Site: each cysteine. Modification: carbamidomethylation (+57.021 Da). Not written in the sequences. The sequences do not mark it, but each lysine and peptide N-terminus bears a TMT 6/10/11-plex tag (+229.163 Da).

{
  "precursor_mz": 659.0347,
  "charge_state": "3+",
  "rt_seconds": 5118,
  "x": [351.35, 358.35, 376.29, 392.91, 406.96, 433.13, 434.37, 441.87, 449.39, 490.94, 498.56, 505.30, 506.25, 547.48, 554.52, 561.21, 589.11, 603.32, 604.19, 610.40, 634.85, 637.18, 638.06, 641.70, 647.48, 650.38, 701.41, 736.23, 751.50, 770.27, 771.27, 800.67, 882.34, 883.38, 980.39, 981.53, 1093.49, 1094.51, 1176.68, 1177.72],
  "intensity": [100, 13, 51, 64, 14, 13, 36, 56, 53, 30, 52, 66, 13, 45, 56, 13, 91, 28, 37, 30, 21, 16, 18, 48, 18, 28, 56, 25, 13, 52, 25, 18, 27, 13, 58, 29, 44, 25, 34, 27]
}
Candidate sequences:
1) QPVTDPLLT[Phospho]PVEK, 0.99
Modified residues: phosphorylation on T9
Elemental formula: C81[13C]8H150N17[15N]2O28P
Monoisotopic mass: 1974.0844 Da
Precursor error: -1.1 ppm
Cleavages seen: 8 of 12
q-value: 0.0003
Source protein: U3 small nucleolar RNA-associated protein 14 homolog A (UTP14A, Q9BVJ6)
Position in protein: 197-209
Measured neutral mass: 1974.082 Da
Ions assigned: [(351.35, "y4^2+"), (358.35, "b1 or y1-H2O"), (376.29, "y1"), (434.37, "b6^2+"), (441.87, "y5^2+"), (449.39, "y6-H3PO4^2+"), (490.94, "b7^2+"), (498.56, "y6^2+"), (505.30, "y2"), (506.25, "y2 isotope"), (547.48, "b8^2+"), (589.11, "b9-H3PO4^2+"), (603.32, "y8^2+"), (604.19, "y3"), (637.18, "b10-H3PO4^2+ or b4-H2O"), (701.41, "y4"), (736.23, "b11^2+"), (751.50, "b12-H3PO4^2+"), (770.27, "b5"), (771.27, "b5 isotope"), (800.67, "b12^2+ or y12-H2O^2+"), (882.34, "y5"), (883.38, "y5 isotope"), (980.39, "b7"), (981.53, "b7 isotope"), (1093.49, "b8"), (1094.51, "b8 isotope")]

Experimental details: Derived from Homo sapiens. Experimental condition: strain: HEK293T; material: cells; extract: phosphopeptide enrichment (Fe-NTA); fraction: 5. Protease: trypsin. Spectra were recorded on Orbitrap Fusion Lumos using CID fragmentation. Low-resolution MS/MS; allow 0.5 m/z on fragment masses.